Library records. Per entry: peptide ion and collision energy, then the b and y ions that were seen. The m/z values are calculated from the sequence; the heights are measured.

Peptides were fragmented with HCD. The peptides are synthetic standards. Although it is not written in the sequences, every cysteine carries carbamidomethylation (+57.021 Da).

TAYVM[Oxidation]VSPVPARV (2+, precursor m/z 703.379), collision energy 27
173.092 13 b2
336.155 59 b3
435.224 17 b4
442.277 56 y4
486.271 11 y9(2+)
535.805 10 y10(2+)
582.259 17 b5
617.337 25 y11(2+)
638.398 76 y6
644.840 7 b12(2+)
681.328 23 b6
725.430 100 y7
768.360 12 b7
824.499 59 y8
964.481 10 b9
971.534 62 y9
1070.603 24 y10

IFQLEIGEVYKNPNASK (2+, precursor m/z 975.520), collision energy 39
147.113 19 y1
234.145 17 y2
261.160 45 b2
305.182 40 y3
389.218 86 b3
419.225 15 y4
502.302 9 b4
516.278 100 y5
603.809 3 y11(2+)
630.321 41 y6
660.351 3 y12(2+)
758.416 18 y7
801.451 4 b7
921.479 16 y8
1020.547 6 y9
1149.590 3 y10
1206.611 18 y11
1319.695 5 y12
1448.738 2 y13

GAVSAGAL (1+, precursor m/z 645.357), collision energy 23
203.139 2 y2
228.134 5 b3
260.160 4 y3
315.166 11 b4
331.198 16 y4
386.203 37 b5
418.230 38 y5
443.225 26 b6
514.262 100 b7
517.298 11 y6

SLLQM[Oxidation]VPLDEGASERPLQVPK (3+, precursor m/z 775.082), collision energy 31
147.113 7 y1
201.123 34 b2
244.166 50 y2
314.207 9 b3
343.234 7 y3
442.266 5 b4
589.301 7 b5
591.336 4 y11(2+)
655.857 8 y12(2+)
681.429 3 y6
688.370 3 b6
713.370 8 y13(2+)
769.912 4 y14(2+)
818.439 100 y15(2+)
837.531 2 y7
867.973 21 y16(2+)
941.491 15 y17(2+)
991.007 1 b18(2+)
1005.520 4 y18(2+)
1053.605 3 y9
1062.062 2 y19(2+)
1124.642 2 y10
1181.664 5 y11
1310.706 5 y12
1425.733 4 y13
1538.817 2 y14
1635.870 8 y15

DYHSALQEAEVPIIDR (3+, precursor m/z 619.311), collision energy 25
175.119 3 y1
307.187 30 y5(2+)
356.721 6 y6(2+)
403.230 5 y3
408.188 2 b7(2+)
472.709 15 b8(2+)
508.228 16 b9(2+)
516.314 3 y4
572.749 17 b10(2+)
574.226 3 b5
613.367 100 y5
622.283 2 b11(2+)
687.310 6 b6
712.435 10 y6
815.368 8 b7
841.478 13 y7
912.515 5 y8
944.411 11 b8
1015.448 7 b9
1041.557 4 y9
1144.491 30 b10
1243.559 7 b11

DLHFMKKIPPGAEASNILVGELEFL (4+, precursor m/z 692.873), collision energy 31
132.102 50 y1
229.118 8 b2
279.170 47 y2
366.177 6 b3
513.246 3 b4
579.631 6 b16(3+)
655.021 17 b18(3+)
668.366 6 b12(2+)
688.043 6 b19(3+)
707.050 11 b20(3+)
732.887 6 b13(2+)
750.065 3 b21(3+)
768.406 6 b14(2+)
806.429 11 y7
811.922 11 b15(2+)
868.943 92 b16(2+)
900.476 11 b7
919.513 3 y8
925.485 100 b17(2+)
982.027 50 b18(2+)
1013.560 8 b8
1031.561 17 b19(2+)
1060.072 8 b20(2+)
1110.613 6 b9
1124.593 17 b21(2+)

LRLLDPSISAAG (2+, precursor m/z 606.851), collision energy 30
147.076 61 y2
218.114 15 y3
270.192 3 b2
305.146 12 y4
354.724 7 b6(2+)
383.277 3 b3
398.240 19 b7(2+)
454.782 25 b8(2+)
496.361 19 b4
498.298 58 b9(2+)
533.816 19 b10(2+)
569.335 10 b11(2+)
602.314 8 y7
611.388 100 b5
708.440 7 b6
795.472 75 b7
908.556 54 b8
995.588 31 b9
1066.625 39 b10

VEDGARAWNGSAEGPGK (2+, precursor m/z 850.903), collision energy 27
147.113 6 y1
204.134 3 y2
301.187 35 y3
358.208 63 y4
487.251 15 y5
558.288 7 y6
628.305 4 b6
679.334 100 y14(2+)
702.342 11 y8
736.847 34 y15(2+)
749.339 3 b15(2+)
801.369 6 y16(2+)
816.385 9 y9
885.421 8 b8
999.464 12 b9
1002.464 2 y10
1073.501 7 y11
1143.518 7 b11
1214.555 11 b12
1343.597 41 b13
1400.619 23 b14

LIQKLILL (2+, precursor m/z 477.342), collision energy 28
132.102 42 y1
227.175 43 b2
245.186 37 y2
298.710 2 b5(2+)
355.234 10 b3
358.270 2 y3
364.257 2 y6(2+)
411.794 2 b7(2+)
420.799 8 y7(2+)
471.354 2 y4
483.329 34 b4
596.413 63 b5
599.449 16 y5
709.497 100 b6
727.508 72 y6
822.581 28 b7
840.592 10 y7

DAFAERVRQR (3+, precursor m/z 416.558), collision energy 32
175.119 29 y1
187.071 32 b2
279.677 8 y4(2+)
303.178 8 y2
334.140 8 b3
357.728 29 y5(2+)
422.249 13 y6(2+)
457.768 79 y7(2+)
473.249 8 b8(2+)
531.302 100 y8(2+)
566.820 11 y9(2+)